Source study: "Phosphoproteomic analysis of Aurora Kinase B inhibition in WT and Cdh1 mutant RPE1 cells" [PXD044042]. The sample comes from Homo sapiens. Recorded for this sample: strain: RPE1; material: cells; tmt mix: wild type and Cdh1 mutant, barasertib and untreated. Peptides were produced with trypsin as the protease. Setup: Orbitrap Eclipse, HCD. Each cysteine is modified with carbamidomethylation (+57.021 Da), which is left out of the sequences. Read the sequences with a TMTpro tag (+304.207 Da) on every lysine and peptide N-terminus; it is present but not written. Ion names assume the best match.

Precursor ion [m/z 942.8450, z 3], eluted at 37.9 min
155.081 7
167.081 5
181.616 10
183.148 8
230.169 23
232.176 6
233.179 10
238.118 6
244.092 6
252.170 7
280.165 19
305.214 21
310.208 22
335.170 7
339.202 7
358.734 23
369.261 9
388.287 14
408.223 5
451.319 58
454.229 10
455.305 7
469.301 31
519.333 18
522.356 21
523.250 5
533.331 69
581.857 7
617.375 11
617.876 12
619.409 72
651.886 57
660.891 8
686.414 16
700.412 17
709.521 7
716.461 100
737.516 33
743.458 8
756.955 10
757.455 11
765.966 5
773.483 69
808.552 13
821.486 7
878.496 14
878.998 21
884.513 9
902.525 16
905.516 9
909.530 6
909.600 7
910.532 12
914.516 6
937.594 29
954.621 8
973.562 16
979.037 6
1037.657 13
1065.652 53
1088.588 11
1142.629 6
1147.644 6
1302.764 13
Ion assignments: 451.319 = y1+ | 522.356 = y2+ | 619.409 = y3+ | 310.208 = y3++ | 716.461 = y4+ | 358.734 = y4++ | 773.483 = y5+ | 902.525 = y6+ | 973.562 = y7+ | 1088.588 = y8+ | 737.516 = b1+ | 369.261 = b1++ | 808.552 = b2+ | 937.594 = b3+ | 469.301 = b3++ | 1065.652 = b4+ | 533.331 = b4++ | 581.857 = b5++ | 617.375 = b6++ | 884.513 = y6-H2O+ | 1302.764 = b7-H3PO4+ | 651.886 = b7-H3PO4++ | 700.412 = b8-H3PO4++ | 756.955 = b9-H3PO4++ | 878.496 = b11-H3PO4++ | 709.521 = a1+ | 909.600 = a3+ | 1037.657 = a4+ | 155.081 = GP internal | 244.092 = QD internal | 339.202 = PLQ internal | 454.229 = PLQD internal | 305.214 = cleaved tag | 617.876 = b6++ iso1 | 757.455 = b9-H3PO4++ iso1 | 878.998 = b11-H3PO4++ iso1
Interpretation: KAEQPAS[+79.9663]PLQDAEGPPAK
Estimated confidence: high, 99%
Mods: phosphorylation on S7
Chemical formula: C103[13C]21H204N25[15N]6O40P
Calculated monoisotopic mass: 2825.5146 Da
Share of listed intensity explained: 78%
Cleavages seen: 14 of 17
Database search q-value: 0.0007
Source protein: Katanin-interacting protein (KATNIP, O60303)
Residues: 362-379
Organism: Homo sapiens
Measured neutral mass: 2825.513 Da
Order not fixed by the main ion series: S7-Q10